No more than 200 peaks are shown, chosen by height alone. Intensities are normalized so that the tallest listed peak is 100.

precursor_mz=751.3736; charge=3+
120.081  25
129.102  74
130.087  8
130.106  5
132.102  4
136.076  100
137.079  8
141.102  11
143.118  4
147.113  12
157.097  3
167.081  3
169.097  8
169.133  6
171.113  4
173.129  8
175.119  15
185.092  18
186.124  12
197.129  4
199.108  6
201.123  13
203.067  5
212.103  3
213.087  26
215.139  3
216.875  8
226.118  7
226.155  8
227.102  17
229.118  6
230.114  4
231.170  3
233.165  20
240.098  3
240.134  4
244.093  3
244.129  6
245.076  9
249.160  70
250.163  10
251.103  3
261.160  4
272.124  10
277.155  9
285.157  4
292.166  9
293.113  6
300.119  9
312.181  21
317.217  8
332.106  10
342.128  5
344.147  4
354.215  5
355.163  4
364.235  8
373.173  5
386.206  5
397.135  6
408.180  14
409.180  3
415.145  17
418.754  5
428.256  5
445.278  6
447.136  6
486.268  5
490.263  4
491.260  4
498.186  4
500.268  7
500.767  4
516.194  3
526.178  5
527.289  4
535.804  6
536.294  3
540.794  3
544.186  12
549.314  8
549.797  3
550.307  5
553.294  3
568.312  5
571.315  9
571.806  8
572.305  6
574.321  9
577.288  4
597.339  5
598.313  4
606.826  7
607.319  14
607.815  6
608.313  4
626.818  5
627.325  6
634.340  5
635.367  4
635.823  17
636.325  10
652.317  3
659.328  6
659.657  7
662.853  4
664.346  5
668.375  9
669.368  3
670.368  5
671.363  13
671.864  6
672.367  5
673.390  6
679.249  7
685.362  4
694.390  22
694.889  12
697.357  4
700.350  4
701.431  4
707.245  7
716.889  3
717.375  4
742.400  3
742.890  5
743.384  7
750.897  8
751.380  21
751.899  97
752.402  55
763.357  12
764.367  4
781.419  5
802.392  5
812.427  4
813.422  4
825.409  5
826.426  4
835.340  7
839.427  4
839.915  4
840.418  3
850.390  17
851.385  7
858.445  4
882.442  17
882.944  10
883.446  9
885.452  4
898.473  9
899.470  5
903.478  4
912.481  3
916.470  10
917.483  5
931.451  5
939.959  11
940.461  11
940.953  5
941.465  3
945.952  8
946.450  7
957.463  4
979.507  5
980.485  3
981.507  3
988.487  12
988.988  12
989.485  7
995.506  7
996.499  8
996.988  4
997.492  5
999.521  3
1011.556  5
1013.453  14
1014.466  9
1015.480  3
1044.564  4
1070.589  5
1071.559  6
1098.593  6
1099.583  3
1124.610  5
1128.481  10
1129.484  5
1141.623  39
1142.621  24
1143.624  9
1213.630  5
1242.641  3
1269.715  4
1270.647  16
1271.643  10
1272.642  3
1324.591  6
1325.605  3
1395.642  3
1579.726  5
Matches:
1. YLPDSDEYKPKNEVEQGIK (99%)
Formula: C100H154N24O35 | Monoisotopic mass: 2251.1008 Da | Error: -0.8 ppm | Cleavages seen: 14 of 18 | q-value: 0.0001 | Observed mass: 2251.099 Da
Peak identities: y1-H2O 129.102, y1-NH3 130.087, y1-H2O isotope 130.106, imm Y 136.076, imm Y isotope 137.079, y1 147.113, a2 249.160, a2 isotope 250.163, b2 277.155, PDS internal 300.119, y3 317.217, PDSD internal 415.145, y4-NH3 428.256, y4 445.278, DSDE internal 447.136, PDSDE internal 544.186, PKNEV internal 568.312, y10(2+) 571.315, y5 574.321, y11(2+) 635.367, y17(3+) 659.328, y17(3+) isotope 659.657, y6 673.390, PKNEVE internal 697.357, y12(2+) 716.889, precursor(3+) 751.380, y13(2+) 781.419, y15(2+) 882.442, y15(2+) isotope 882.944, y15(2+) 2nd isotope 883.446, y8-H2O 898.473, y8-H2O isotope 899.470, y8 916.470, y16-NH3(2+) 931.451, y16(2+) 939.959, y16(2+) isotope 940.461, y17(2+) 988.487, y17(2+) isotope 988.988, y17(2+) 2nd isotope 989.485, y9 1044.564, y10 1141.623, y10 isotope 1142.621, y10 2nd isotope 1143.624, y11 1269.715, b13 1579.726

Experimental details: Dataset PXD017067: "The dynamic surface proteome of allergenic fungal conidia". The protease here was trypsin. These spectra were measured on Q Exactive.